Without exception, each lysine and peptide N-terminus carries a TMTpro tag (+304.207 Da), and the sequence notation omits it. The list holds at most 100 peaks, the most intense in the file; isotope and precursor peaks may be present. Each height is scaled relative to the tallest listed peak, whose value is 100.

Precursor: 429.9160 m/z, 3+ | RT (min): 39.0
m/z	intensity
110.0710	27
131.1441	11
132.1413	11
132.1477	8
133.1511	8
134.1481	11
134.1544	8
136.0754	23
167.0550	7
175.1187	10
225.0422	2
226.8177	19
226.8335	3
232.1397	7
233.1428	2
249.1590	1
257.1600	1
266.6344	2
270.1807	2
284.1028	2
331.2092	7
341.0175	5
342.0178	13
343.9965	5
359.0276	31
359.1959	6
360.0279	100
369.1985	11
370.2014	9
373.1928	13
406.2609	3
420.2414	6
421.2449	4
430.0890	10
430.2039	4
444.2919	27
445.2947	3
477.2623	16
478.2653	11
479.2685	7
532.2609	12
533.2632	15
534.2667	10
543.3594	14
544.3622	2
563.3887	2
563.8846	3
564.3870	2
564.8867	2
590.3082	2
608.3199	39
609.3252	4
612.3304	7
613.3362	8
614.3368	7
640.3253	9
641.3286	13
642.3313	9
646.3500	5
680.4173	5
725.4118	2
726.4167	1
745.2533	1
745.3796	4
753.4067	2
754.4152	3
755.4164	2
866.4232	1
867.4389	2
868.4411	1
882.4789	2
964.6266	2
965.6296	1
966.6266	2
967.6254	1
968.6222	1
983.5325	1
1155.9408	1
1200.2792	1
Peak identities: y(1) +R at 175.1187, y(3) +GV at 331.2092, y(4) +L at 444.2919, y(5) +V at 543.3594, y(6) +H at 680.4173, y(8) +SD at 882.4789, b(1) +T at 406.2609, b(3) +SD at 608.3199, b(4) +H at 745.3796, b(4)^2+ at 373.1928, y(2)-NH3 at 257.1600, b(3)-H2O at 590.3082, int(VLG) at 270.1807, imm. H at 110.0710, tag reporter at 131.1441, tag reporter at 132.1413, tag reporter at 132.1477, tag reporter at 133.1511, tag reporter at 134.1481, tag reporter at 134.1544, y(4) isotope at 445.2947, y(5) isotope at 544.3622, b(3) isotope at 609.3252
Sequence: TSDHVLGVR
Chance of being right: 99%
Chemical formula: C49[13C]7H95N15[15N]2O17
Precursor mass error: -0.4 ppm
Intensity explained: 33%
Backbone bonds with an ion: 6 of 8
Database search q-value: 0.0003
Observed mass: 1286.726 Da
Stretches of unproven order: S2-D3, G7-V8

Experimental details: Digested with trypsin. Data acquired on Orbitrap Fusion Lumos.